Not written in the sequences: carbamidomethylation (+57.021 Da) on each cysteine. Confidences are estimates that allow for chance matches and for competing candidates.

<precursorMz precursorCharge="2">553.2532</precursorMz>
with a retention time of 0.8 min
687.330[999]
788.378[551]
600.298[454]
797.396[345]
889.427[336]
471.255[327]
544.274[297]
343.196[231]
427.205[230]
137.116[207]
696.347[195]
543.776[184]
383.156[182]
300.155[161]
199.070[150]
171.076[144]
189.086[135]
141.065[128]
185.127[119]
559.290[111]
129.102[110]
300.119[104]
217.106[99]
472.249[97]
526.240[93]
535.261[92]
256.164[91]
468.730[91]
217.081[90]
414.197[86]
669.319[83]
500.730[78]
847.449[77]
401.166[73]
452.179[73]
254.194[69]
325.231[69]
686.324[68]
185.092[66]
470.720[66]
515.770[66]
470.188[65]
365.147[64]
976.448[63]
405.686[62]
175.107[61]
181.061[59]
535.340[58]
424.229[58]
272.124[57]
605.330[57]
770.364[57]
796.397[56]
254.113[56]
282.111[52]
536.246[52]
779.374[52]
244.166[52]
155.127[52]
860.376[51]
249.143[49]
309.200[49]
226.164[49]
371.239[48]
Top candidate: ESTTSEQSAR(+10)
Confidence: 0.99
Not ruled out: none found
Modified residues: a heavy SILAC label on R10
Molecular formula: C35[13C]6H70N10[15N]4O21
Calculated mass: 1104.4923 Da
Matched intensity: 45%
Bond coverage: 9 of 9
Source protein: ATP synthase F(1) complex subunit gamma, mitochondrial (ATP5F1C, P36542)
Residues: 244-253
Precursor neutral mass: 1104.492 Da
Fragment matches:
- 185.127: y1
- 256.164: y2
- 343.196: y3
- 471.255: y4
- 600.298: y5
- 687.330: y6
- 788.378: y7
- 889.427: y8
- 976.448: y9
- 217.081: b2
- 669.319: y6-H2O
- 770.364: y7-H2O
- 199.070: b2-H2O
- 300.119: b3-H2O
- 401.166: b4-H2O
- 189.086: a2

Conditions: Sample organism: Homo sapiens. Recorded for this sample: strain: PC-3; material: cells; extract: streptavidin pull-down of APEX-biotinylated proteins; silac mix: light empty-vector APEX control and heavy APEX-G3BP1. Cleavage enzyme: trypsin. Mass spectrometer Orbitrap Fusion Lumos, fragmentation HCD.